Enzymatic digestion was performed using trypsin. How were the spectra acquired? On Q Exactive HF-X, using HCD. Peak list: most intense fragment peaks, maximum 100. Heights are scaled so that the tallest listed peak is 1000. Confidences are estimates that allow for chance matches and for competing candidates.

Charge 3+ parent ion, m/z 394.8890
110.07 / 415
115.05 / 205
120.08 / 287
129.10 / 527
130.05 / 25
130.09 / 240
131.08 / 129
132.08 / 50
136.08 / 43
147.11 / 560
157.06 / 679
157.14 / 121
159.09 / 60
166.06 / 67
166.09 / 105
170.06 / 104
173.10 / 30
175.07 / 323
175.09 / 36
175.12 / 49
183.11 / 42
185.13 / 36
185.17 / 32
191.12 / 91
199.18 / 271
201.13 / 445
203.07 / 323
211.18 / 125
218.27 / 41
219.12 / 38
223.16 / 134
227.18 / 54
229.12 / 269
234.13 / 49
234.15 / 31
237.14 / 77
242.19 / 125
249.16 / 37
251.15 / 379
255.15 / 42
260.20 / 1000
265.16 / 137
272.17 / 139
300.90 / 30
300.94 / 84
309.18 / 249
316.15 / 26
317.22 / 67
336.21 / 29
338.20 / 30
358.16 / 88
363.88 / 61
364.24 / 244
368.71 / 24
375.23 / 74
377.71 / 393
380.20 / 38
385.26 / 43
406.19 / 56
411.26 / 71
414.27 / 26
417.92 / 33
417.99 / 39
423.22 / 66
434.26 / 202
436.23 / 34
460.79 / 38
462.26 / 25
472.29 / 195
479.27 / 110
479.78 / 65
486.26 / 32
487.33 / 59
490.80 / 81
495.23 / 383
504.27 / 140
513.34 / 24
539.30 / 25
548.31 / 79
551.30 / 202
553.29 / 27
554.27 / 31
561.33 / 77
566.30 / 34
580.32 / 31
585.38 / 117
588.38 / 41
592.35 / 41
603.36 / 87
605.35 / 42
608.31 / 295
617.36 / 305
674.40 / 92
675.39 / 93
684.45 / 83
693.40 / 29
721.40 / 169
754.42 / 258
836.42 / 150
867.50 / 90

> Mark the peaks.
147.11 = y1; 260.20 = y2; 375.23 = y3; 617.36 = y5; 309.18 = y5++; 754.42 = y6; 377.71 = y6++; 867.50 = y7; 434.26 = y7++; 490.80 = y8++; 548.31 = y9++; 203.07 = b2; 316.15 = b3; 566.30 = b5; 129.10 = y1-H2O; 130.09 = y1-NH3; 242.19 = y2-H2O; 486.26 = y4-H2O; 368.71 = y6-H2O++; 539.30 = y9-H2O++; 175.07 = a2; 358.16 = int(IED); 364.24 = int(ILH); 380.20 = int(HIE); 479.27 = int(DILH); 495.23 = int(HIED); 110.07 = imm. H

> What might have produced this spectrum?
SDILHIEDLK (99%)

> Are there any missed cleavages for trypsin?
None.